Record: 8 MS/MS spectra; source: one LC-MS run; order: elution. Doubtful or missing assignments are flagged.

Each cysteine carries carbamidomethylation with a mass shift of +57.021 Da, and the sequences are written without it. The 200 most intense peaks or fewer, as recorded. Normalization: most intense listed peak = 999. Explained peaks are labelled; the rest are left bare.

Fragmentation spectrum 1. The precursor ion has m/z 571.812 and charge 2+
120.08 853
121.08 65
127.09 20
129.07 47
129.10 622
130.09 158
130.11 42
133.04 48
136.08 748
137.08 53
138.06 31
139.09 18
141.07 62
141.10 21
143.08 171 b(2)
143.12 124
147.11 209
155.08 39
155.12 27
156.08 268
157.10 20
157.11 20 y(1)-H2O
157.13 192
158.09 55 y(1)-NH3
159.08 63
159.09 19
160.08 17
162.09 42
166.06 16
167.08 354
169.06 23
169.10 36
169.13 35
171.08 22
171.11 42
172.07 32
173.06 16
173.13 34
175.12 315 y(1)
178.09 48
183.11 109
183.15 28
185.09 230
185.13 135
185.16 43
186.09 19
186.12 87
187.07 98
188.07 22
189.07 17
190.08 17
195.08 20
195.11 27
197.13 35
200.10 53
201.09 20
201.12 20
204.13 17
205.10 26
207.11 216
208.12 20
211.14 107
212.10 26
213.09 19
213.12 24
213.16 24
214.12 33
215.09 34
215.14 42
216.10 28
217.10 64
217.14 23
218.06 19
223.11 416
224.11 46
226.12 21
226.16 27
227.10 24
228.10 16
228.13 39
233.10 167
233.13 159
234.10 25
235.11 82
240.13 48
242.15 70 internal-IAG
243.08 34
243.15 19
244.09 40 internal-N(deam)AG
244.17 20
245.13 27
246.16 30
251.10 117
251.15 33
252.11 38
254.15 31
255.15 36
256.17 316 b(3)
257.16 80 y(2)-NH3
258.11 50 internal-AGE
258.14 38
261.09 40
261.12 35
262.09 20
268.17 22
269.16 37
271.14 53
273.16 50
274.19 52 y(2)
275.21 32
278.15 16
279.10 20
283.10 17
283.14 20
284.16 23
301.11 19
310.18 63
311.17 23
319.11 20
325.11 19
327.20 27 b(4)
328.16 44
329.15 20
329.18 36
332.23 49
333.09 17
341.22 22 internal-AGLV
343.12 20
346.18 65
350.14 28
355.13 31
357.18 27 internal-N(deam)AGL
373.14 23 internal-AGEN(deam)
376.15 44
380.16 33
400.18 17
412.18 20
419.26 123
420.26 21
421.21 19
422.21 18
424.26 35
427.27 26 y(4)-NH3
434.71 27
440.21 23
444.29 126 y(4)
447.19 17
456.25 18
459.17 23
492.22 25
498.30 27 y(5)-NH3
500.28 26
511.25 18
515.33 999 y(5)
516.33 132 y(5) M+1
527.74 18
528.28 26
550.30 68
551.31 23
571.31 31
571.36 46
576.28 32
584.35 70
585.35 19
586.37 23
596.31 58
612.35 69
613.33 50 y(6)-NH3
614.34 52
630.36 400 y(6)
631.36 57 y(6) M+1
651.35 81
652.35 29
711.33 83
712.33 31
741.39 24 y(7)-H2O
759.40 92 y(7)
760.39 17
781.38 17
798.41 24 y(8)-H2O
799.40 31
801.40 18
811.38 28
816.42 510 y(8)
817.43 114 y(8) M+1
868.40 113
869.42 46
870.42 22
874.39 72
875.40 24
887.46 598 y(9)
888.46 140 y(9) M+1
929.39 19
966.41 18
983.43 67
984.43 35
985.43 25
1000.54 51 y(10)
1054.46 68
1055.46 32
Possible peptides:
- AAIAGEN(deam)AGLVR (99%)
Formula: C48H83N15O17
Measured neutral mass: 1141.609 Da
Residues the ladder does not order: G9-L10

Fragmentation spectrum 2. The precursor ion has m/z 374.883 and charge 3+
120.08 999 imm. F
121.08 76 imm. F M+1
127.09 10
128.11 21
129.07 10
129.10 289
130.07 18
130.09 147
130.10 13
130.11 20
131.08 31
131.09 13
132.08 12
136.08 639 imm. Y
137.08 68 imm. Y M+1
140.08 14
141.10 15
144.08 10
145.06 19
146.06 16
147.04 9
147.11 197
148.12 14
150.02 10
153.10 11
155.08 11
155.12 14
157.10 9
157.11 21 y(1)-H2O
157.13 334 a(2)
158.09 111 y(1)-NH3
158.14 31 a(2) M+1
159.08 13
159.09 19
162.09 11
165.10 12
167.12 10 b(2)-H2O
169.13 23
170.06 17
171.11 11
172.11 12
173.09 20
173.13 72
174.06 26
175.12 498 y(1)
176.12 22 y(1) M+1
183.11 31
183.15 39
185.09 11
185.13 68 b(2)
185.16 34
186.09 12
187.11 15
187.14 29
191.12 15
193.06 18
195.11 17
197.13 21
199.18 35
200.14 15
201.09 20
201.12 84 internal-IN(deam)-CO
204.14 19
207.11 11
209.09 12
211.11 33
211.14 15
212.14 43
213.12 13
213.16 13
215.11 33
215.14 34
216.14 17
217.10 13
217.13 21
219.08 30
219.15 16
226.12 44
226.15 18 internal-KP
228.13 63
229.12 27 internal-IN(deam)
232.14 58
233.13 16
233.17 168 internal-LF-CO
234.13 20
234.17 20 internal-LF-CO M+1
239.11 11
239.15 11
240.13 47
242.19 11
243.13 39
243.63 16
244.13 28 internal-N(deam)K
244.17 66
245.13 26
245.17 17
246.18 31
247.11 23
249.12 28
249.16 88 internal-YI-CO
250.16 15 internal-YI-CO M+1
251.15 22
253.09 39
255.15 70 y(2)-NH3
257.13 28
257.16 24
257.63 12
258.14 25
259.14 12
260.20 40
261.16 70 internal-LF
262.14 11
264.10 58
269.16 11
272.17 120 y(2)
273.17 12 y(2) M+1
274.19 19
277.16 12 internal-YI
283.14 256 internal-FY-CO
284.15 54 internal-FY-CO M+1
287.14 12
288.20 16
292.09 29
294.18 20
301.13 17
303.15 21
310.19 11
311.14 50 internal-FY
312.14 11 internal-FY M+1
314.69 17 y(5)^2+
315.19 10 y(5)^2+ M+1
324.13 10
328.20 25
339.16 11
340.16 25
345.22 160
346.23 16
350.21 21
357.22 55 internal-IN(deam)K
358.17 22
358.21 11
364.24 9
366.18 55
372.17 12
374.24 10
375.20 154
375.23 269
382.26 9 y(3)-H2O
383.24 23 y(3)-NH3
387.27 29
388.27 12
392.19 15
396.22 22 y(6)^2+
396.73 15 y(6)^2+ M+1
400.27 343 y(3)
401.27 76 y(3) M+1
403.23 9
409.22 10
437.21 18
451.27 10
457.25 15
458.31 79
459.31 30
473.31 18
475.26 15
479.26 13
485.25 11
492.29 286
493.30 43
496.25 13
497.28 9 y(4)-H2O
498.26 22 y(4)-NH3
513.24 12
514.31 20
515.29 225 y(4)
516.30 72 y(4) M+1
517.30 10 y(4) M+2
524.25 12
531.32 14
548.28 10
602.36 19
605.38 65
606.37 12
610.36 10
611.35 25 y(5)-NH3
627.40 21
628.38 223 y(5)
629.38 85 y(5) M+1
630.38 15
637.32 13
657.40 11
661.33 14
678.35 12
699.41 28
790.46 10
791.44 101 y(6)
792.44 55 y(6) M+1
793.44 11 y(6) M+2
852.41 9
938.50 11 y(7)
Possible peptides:
- ALFYIN(deam)KPR (99%)
Formula: C54H83N13O13
Measured neutral mass: 1121.627 Da
Residues the ladder does not order: A1-L2

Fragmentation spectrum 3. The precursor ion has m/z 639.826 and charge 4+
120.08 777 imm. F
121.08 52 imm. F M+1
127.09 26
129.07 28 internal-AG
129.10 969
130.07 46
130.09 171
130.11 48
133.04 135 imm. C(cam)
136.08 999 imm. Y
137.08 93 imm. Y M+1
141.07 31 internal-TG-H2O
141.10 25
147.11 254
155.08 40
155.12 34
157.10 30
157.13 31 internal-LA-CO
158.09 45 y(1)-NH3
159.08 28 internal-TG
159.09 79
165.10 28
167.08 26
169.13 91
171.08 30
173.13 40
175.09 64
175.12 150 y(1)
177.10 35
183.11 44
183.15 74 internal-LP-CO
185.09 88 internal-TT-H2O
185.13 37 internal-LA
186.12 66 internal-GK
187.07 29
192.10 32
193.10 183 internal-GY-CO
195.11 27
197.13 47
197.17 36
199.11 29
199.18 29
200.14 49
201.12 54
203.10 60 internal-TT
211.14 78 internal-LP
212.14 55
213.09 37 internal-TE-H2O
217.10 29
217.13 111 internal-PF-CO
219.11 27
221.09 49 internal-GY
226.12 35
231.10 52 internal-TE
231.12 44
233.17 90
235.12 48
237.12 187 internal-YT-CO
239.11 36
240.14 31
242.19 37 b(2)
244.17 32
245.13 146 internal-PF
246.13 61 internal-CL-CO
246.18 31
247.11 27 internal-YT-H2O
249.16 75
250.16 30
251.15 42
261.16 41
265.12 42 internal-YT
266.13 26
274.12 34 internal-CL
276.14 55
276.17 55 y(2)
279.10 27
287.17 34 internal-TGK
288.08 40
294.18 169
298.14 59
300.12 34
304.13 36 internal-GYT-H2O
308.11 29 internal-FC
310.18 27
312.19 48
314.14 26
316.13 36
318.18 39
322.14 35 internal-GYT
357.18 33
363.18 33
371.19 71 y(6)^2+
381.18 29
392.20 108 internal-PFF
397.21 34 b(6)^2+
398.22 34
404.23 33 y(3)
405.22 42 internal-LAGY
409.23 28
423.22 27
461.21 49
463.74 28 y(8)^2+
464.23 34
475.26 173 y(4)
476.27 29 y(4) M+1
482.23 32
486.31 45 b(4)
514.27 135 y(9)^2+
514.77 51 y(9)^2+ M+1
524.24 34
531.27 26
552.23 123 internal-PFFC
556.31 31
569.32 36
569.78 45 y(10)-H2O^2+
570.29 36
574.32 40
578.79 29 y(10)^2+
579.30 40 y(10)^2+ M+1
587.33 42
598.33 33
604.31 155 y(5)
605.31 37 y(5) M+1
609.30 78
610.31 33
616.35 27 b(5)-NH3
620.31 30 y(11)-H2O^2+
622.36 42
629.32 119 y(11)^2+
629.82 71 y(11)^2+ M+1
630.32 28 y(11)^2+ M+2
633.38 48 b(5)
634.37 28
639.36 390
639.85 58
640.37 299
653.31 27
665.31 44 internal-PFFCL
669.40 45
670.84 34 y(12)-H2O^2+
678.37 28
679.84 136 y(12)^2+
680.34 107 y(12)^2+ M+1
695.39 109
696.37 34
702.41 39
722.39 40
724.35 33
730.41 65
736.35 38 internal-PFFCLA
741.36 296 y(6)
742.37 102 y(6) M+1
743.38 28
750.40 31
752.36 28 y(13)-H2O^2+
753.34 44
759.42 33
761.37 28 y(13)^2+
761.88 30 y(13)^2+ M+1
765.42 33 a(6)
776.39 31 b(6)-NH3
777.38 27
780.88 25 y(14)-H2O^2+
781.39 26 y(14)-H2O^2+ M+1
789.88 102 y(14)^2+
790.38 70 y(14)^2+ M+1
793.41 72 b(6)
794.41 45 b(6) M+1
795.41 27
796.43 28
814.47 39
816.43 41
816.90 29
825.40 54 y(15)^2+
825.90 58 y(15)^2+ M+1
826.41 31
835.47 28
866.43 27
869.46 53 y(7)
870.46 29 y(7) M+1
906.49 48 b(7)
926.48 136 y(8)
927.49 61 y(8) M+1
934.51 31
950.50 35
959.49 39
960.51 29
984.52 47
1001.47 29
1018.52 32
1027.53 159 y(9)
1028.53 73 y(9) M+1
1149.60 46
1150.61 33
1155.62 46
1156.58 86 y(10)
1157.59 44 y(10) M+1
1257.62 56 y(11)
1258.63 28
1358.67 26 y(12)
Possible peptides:
- KLPFFCLAGYTTETGKHEAQTR picked at isotope +1 (99%)
Formula: C114H175N31O34S
Measured neutral mass: 2555.275 Da (M+1 peak)
Residues the ladder does not order: K1-L2, P3-F4

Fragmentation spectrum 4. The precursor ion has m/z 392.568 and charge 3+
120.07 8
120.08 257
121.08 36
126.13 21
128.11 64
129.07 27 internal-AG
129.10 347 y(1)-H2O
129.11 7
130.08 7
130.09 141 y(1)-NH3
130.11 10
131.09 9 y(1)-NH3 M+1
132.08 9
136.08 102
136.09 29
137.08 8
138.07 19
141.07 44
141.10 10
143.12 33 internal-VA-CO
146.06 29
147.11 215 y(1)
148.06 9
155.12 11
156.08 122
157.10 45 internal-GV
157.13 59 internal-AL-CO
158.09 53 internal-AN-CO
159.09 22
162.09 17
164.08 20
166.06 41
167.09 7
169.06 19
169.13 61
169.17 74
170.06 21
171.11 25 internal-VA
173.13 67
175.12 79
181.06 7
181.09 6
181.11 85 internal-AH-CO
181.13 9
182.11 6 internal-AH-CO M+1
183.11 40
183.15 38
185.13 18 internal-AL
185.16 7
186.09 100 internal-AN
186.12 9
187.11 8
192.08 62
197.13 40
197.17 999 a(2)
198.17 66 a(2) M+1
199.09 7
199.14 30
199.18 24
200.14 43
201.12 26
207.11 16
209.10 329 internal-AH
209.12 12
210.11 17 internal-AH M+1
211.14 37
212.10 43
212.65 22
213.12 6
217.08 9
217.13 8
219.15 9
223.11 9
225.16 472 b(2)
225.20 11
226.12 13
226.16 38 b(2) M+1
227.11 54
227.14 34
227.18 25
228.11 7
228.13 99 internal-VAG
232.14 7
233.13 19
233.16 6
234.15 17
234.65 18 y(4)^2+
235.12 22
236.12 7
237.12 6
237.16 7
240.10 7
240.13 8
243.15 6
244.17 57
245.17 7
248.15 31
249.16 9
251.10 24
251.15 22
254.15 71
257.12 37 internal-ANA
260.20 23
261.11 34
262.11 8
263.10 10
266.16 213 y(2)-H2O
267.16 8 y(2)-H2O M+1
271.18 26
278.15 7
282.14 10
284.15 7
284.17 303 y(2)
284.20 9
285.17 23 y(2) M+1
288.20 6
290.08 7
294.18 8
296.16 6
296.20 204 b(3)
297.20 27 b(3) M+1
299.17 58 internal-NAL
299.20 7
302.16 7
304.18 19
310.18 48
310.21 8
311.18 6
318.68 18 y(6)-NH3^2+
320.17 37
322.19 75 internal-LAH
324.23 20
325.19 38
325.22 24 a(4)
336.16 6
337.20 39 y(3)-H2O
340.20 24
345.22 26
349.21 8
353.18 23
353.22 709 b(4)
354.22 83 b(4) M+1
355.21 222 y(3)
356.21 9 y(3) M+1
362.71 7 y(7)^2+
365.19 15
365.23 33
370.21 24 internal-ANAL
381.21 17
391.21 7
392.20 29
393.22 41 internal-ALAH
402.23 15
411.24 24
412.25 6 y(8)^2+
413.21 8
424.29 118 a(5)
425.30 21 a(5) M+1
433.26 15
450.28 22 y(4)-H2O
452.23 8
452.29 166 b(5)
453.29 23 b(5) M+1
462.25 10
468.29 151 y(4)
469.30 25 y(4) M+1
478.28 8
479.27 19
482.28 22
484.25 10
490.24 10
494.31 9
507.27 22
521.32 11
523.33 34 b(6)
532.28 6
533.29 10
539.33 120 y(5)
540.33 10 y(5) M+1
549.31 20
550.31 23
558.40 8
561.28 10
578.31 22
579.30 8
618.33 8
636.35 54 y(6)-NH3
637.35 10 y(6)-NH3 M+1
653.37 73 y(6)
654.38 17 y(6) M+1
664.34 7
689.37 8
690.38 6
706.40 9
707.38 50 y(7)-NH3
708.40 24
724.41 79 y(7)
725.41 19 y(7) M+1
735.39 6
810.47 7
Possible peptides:
- (+26)-VVAGVANALAHK (90%)
Measured neutral mass: 1174.682 Da
Residues the ladder does not order: V1-V2

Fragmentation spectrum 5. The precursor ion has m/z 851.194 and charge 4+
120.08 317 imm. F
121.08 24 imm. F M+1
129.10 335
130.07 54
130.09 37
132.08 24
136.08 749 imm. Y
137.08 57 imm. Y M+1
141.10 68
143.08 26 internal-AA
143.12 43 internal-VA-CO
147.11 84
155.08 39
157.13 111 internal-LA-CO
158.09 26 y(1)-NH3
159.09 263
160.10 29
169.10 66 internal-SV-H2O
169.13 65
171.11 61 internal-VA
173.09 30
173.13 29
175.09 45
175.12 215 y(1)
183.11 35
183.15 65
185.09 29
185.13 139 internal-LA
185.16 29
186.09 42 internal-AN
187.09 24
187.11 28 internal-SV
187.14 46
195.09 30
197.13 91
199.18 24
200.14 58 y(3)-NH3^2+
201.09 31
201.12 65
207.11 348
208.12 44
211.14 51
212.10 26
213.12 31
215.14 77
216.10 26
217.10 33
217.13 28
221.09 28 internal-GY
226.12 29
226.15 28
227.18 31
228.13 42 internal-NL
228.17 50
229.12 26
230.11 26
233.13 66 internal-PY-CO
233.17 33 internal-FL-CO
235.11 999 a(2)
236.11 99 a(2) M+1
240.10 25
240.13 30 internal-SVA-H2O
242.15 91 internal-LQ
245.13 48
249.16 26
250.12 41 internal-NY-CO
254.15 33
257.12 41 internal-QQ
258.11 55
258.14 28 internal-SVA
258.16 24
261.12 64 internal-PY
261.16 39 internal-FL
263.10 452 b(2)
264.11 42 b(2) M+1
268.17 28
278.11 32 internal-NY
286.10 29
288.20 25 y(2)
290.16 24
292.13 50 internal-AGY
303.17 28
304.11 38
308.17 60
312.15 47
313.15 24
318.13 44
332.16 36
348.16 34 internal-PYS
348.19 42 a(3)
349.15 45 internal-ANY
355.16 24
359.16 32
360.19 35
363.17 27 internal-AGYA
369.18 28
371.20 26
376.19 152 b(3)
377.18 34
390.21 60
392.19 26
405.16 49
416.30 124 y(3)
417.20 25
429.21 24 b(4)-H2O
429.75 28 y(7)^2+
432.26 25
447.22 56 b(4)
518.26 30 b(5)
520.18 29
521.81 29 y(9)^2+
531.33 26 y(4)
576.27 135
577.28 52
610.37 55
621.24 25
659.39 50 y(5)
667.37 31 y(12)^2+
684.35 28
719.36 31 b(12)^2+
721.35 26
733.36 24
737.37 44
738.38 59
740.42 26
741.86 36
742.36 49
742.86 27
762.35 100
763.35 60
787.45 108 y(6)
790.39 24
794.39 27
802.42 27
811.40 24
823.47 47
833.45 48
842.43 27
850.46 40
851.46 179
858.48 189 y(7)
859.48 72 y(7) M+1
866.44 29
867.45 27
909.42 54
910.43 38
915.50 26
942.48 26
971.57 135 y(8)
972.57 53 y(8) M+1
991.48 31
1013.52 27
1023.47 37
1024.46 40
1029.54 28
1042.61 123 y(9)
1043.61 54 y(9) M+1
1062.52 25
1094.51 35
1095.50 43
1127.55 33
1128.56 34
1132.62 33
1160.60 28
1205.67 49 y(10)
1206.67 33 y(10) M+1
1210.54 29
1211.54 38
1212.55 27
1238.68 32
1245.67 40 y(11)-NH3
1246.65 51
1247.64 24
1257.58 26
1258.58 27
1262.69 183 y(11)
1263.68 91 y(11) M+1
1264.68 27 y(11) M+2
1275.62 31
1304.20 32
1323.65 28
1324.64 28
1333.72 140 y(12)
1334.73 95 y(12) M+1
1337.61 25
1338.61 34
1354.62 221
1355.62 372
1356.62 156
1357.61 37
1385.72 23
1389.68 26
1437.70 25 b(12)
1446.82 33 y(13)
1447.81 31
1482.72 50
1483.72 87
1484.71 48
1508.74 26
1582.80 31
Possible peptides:
- DFLAANYMNLQRPYSVAIAGYALAQQDKLR picked at isotope +1 (70%)
- DFLAANYMN(deam)LQRPYSVAIAGYALAQQDKLR (15%)
Measured neutral mass: 3400.747 Da (M+1 peak)

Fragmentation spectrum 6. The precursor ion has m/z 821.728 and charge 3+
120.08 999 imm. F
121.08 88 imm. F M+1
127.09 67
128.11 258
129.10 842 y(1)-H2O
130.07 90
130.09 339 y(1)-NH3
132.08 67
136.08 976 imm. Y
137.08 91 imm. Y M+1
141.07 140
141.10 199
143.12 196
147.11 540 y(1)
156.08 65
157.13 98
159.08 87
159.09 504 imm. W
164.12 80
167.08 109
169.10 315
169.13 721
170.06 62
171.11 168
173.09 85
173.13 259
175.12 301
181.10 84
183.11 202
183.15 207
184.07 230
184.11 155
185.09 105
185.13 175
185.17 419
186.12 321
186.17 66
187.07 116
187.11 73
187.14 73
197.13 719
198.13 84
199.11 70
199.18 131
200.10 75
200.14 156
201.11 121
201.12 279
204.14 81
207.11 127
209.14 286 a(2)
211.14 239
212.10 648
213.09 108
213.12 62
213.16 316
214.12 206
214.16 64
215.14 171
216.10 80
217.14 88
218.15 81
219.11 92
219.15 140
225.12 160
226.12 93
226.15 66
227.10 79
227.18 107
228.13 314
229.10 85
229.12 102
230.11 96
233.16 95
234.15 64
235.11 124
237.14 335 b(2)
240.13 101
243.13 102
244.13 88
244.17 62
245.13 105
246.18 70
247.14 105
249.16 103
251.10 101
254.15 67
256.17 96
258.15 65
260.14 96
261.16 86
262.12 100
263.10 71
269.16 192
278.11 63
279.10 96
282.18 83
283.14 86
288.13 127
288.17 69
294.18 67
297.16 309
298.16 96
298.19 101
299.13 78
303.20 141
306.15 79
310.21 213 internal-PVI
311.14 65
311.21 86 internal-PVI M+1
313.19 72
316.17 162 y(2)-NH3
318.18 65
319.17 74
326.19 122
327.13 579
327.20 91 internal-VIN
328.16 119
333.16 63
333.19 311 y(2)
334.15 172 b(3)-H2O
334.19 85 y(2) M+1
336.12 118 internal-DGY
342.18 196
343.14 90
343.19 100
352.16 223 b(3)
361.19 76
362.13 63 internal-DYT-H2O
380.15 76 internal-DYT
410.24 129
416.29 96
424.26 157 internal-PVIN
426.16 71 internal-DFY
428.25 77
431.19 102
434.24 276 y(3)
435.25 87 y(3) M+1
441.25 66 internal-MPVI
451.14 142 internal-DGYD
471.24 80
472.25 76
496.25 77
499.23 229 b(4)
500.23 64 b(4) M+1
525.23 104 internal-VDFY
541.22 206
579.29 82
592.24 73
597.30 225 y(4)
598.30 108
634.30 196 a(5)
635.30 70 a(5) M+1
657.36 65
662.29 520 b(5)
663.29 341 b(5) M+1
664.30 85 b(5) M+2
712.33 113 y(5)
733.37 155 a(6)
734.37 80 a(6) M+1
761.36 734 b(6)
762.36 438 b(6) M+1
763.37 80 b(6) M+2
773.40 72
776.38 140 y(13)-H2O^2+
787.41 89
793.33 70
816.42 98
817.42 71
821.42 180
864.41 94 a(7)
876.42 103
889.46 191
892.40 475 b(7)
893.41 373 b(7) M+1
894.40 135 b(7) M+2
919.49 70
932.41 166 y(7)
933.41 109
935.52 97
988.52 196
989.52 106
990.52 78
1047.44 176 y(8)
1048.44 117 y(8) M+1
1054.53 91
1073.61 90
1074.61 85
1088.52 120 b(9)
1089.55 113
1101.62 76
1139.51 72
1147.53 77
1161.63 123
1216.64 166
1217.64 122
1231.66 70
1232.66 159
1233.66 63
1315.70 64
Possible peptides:
- HVDFYVMPVINVDGYDYTWK picked at isotope +2 (98%)
Formula: C117H161N25O32S
Measured neutral mass: 2462.162 Da (M+2 peak)
Residues the ladder does not order: H1-V2, P8-V9, I10-V12, G14-Y15

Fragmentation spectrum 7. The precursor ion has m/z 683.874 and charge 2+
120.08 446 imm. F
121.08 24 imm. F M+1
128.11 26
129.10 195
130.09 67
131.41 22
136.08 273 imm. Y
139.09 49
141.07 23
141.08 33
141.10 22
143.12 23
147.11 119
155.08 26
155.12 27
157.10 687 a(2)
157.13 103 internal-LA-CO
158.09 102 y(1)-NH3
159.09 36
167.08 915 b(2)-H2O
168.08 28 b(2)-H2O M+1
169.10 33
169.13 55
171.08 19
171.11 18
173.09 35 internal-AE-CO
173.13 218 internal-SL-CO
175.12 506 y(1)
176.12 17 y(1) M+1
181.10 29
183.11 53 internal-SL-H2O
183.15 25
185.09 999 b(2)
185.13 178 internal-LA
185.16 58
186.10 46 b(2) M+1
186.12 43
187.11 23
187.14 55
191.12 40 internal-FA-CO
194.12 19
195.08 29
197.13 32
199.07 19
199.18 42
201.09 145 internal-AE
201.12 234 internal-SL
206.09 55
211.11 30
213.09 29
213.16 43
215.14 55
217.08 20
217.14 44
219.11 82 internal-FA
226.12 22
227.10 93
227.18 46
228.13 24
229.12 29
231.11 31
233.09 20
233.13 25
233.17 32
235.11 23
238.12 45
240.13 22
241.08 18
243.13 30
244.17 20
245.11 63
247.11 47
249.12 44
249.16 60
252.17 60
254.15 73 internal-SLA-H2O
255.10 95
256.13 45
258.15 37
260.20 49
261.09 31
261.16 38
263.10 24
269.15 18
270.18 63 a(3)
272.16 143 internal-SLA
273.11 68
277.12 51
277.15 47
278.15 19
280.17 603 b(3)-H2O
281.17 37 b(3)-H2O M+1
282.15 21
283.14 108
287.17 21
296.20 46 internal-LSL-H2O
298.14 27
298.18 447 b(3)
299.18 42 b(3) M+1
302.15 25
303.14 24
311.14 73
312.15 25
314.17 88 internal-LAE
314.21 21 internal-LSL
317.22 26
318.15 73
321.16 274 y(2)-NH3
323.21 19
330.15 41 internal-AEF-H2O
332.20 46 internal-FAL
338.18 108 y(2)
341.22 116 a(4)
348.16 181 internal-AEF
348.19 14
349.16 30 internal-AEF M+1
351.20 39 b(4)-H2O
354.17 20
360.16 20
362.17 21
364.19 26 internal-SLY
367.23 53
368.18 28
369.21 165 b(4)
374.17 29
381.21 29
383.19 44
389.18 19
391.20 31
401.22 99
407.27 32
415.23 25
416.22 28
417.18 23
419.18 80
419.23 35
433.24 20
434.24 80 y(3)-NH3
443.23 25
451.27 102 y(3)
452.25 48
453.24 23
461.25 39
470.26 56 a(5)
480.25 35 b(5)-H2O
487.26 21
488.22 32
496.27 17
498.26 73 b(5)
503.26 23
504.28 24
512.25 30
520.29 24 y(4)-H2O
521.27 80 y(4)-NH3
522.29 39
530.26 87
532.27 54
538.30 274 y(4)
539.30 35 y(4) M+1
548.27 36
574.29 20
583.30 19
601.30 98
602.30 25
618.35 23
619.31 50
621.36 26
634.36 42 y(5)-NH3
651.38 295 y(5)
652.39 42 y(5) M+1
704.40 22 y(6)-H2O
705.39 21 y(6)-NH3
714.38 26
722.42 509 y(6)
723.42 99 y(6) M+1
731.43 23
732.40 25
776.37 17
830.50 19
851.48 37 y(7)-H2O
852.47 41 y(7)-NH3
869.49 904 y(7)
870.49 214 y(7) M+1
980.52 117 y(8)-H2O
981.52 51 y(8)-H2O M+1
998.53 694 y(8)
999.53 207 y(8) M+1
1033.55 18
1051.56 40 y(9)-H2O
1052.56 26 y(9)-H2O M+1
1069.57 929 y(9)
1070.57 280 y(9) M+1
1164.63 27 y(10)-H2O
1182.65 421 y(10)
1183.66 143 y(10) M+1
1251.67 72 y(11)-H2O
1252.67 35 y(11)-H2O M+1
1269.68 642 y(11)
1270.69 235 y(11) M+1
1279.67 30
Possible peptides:
- PSLAEFALSLYR (99%)
Formula: C64H99N15O18
Measured neutral mass: 1365.733 Da
Cleavage: one end was not made by the enzyme
Residues the ladder does not order: none

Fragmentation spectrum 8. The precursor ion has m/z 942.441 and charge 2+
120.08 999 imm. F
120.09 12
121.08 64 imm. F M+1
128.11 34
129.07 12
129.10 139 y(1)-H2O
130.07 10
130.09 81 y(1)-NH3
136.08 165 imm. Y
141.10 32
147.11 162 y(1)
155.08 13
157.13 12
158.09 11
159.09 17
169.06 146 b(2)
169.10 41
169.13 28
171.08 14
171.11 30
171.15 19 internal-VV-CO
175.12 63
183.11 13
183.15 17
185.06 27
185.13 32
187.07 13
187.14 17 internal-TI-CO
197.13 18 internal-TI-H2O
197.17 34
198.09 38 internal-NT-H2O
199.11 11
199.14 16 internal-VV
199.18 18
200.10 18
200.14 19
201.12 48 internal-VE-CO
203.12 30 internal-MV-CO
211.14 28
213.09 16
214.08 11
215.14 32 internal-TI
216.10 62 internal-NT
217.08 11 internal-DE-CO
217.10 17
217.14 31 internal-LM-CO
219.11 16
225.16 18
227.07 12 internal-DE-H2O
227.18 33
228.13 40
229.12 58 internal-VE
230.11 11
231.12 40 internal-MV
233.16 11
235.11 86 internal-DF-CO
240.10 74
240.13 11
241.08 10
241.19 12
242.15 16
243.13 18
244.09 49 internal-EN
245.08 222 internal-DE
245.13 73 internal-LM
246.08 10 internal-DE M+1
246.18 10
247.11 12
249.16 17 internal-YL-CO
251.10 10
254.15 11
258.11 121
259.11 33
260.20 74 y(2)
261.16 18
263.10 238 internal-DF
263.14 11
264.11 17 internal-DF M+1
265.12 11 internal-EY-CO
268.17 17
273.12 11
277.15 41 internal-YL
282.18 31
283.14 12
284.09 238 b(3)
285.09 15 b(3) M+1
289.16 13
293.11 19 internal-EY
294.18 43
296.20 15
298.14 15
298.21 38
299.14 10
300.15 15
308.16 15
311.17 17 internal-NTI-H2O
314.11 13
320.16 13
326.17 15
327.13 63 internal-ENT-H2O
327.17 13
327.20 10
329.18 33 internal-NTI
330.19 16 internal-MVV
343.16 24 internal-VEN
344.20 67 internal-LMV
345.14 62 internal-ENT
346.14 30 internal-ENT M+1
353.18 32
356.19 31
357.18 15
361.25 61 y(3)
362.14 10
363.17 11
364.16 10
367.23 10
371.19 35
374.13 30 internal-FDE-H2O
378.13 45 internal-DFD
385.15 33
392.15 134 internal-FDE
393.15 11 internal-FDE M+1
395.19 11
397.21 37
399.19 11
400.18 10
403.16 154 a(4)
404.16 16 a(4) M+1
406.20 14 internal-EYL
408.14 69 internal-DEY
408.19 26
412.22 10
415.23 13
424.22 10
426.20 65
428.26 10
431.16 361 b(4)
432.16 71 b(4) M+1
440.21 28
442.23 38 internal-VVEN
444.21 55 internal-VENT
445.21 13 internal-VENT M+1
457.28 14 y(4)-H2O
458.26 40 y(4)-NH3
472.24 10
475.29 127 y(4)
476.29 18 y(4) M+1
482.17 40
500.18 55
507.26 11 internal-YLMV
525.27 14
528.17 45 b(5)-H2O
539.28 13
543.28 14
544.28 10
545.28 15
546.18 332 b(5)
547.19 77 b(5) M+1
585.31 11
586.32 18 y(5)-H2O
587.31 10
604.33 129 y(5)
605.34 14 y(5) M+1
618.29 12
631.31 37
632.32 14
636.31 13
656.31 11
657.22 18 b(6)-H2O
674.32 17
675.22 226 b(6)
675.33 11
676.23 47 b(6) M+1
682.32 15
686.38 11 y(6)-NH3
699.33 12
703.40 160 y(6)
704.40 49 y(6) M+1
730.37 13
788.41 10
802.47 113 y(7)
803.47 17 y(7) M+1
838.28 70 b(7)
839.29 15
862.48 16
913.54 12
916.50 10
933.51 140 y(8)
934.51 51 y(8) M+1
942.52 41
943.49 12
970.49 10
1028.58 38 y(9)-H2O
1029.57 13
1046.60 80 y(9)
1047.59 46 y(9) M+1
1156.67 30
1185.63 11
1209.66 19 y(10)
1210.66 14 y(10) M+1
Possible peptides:
- AD(-h2o)DFDEYLMVVENTIK (85%)
Formula: C84H126N18O29S
Measured neutral mass: 1882.867 Da
Residues the ladder does not order: A1-D2

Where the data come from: For digestion, trypsin was used. Fragmentation by HCD; spectra measured on Q Exactive.